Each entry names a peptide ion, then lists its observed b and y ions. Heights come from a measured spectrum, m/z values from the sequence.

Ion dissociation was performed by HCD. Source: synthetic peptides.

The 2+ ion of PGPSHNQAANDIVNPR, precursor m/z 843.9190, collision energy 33
<pre>
(155.08 : 22) b(2)
(175.12 : 52) y(1)
(272.17 : 30) y(2)
(339.17 : 13) b(4)
(386.21 : 27) y(3)
(476.23 : 50) b(5)
(485.28 : 28) y(4)
(590.27 : 22) b(6)
(598.37 : 100) y(5)
(674.84 : 28) y(12)^2+
(713.39 : 25) y(6)
(766.88 : 36) y(14)^2+
(795.39 : 31) y(15)^2+
(827.44 : 41) y(7)
(898.47 : 26) y(8)
(969.51 : 71) y(9)
(1089.47 : 40) b(11)
(1097.57 : 45) y(10)
(1211.61 : 74) y(11)
(1348.67 : 33) y(12)
</pre>

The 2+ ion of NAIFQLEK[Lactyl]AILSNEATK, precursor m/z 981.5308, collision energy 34
<pre>
(147.11 : 11) y(1)
(186.09 : 68) b(2)
(248.16 : 17) y(2)
(299.17 : 100) b(3)
(319.20 : 16) y(3)
(446.24 : 10) b(4)
(448.24 : 10) y(4)
(562.28 : 23) y(5)
(574.30 : 7) b(5)
(649.32 : 58) y(6)
(687.38 : 6) b(6)
(762.40 : 57) y(7)
(816.43 : 4) b(7)
(875.48 : 34) y(8)
(946.52 : 42) y(9)
(1016.54 : 4) b(8)
(1087.58 : 4) b(9)
(1146.64 : 27) y(10)
(1275.68 : 31) y(11)
(1388.76 : 27) y(12)
(1516.82 : 8) y(13)
(1663.89 : 14) y(14)
</pre>

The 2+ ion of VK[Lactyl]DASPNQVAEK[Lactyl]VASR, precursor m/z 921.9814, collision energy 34
<pre>
(175.12 : 25) y(1)
(262.15 : 6) y(2)
(300.19 : 27) b(2)
(333.19 : 15) y(3)
(415.22 : 31) b(3)
(432.26 : 10) y(4)
(486.26 : 6) b(4)
(573.29 : 4) b(5)
(632.37 : 13) y(5)
(635.84 : 3) y(11)^2+
(761.42 : 9) y(6)
(772.39 : 3) y(14)^2+
(791.41 : 4) b(14)^2+
(832.45 : 29) y(7)
(931.52 : 15) y(8)
(1059.58 : 8) y(9)
(1173.62 : 6) y(10)
(1270.68 : 100) y(11)
(1357.71 : 26) y(12)
(1428.74 : 15) y(13)
(1543.77 : 31) y(14)
</pre>

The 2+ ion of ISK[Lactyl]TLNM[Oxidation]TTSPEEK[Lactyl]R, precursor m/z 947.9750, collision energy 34
<pre>
(175.12 : 39) y(1)
(201.12 : 5) b(2)
(375.24 : 49) y(2)
(401.24 : 14) b(3)
(502.29 : 21) b(4)
(504.28 : 23) y(3)
(615.37 : 4) b(5)
(729.41 : 4) b(6)
(730.37 : 100) y(5)
(817.41 : 74) y(6)
(876.45 : 6) b(7)
(918.45 : 72) y(7)
(1019.50 : 71) y(8)
(1166.54 : 32) y(9)
(1280.58 : 53) y(10)
(1393.66 : 29) y(11)
(1494.71 : 30) y(12)
</pre>

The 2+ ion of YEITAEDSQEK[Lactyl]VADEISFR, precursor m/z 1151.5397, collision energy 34
<pre>
(175.12 : 63) y(1)
(293.11 : 100) b(2)
(322.19 : 11) y(2)
(409.22 : 50) y(3)
(522.30 : 18) y(4)
(651.35 : 63) y(5)
(766.37 : 29) y(6)
(837.41 : 81) y(7)
(936.48 : 49) y(8)
(1136.59 : 48) y(9)
(1265.64 : 35) y(10)
(1393.70 : 13) y(11)
(1480.73 : 40) y(12)
(1595.75 : 42) y(13)
(1724.80 : 25) y(14)
(1795.83 : 17) y(15)
(1896.88 : 11) y(16)
</pre>

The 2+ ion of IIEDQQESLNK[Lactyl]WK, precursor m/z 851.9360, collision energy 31
<pre>
(147.11 : 34) y(1)
(227.18 : 100) b(2)
(333.19 : 55) y(2)
(356.22 : 16) b(3)
(471.24 : 17) b(4)
(533.31 : 33) y(3)
(552.79 : 1) y(8)^2+
(599.30 : 12) b(5)
(616.82 : 2) y(9)^2+
(647.35 : 45) y(4)
(727.36 : 7) b(6)
(738.85 : 1) y(11)^2+
(760.44 : 25) y(5)
(847.47 : 68) y(6)
(856.40 : 4) b(7)
(943.44 : 2) b(8)
(976.51 : 51) y(7)
(1056.52 : 2) b(9)
(1104.57 : 33) y(8)
(1170.56 : 2) b(10)
(1232.63 : 11) y(9)
(1347.65 : 31) y(10)
(1370.68 : 3) b(11)
(1476.70 : 38) y(11)
(1589.78 : 3) y(12)
</pre>